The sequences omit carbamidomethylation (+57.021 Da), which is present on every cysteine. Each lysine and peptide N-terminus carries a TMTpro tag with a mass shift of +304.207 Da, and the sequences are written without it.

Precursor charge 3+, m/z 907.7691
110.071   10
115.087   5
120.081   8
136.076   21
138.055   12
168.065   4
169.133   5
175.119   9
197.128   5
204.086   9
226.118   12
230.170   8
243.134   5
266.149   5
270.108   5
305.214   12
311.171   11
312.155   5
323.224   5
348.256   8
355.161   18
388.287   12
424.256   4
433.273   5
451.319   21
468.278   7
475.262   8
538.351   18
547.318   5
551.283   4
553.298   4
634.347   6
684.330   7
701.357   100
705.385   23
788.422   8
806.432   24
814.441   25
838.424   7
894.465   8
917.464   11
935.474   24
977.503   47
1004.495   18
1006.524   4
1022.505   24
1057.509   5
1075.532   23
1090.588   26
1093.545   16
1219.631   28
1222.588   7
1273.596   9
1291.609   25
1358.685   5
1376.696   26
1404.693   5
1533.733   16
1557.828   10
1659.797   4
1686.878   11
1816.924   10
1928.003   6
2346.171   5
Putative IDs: {"QNSATESAES[+79.9663]IEIYIPEAQTR": "99%"}
Chemical formula: C106[13C]7H183N28[15N]2O45P | Precursor mass error: -0.4 ppm | Explained intensity: 63% | Cleavages seen: 16 of 20 | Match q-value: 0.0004 | Source protein: Disks large-associated protein 1 (Dlgap1, P97836) | Protein's organism: Rattus norvegicus | Neutral mass: 2720.285 Da | Stretches of unproven order: S10-I11, P16-E17, A18-T20
Fragment annotation:
  175.12 y1
  475.26 y4
  701.36 y6
  814.44 y7
  977.50 y8
  1090.59 y9
  1219.63 y10
  433.27 b1
  547.32 b2
  634.35 b3
  705.39 b4
  806.43 b5
  935.47 b6
  1022.51 b7
  1093.55 b8
  1222.59 b9
  684.33 y6-NH3
  788.42 b5-H2O
  917.46 b6-H2O
  1004.50 b7-H2O
  1075.53 b8-H2O
  1291.61 b10-H3PO4
  1404.69 b11-H3PO4
  1533.73 b12-H3PO4
  243.13 internal IE
  136.08 Y immonium
  305.21 whole tag

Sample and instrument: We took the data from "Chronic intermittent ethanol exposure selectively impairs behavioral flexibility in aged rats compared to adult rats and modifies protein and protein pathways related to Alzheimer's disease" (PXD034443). Source organism: Rattus norvegicus. Sample details: material: hippocampus; time: aged (70 weeks old at start); extract: phosphopeptide enrichment; tmt mix: ethanol gavage and water gavage rats; fraction: 4. The protease used was trypsin. Instrument used: Q Exactive HF.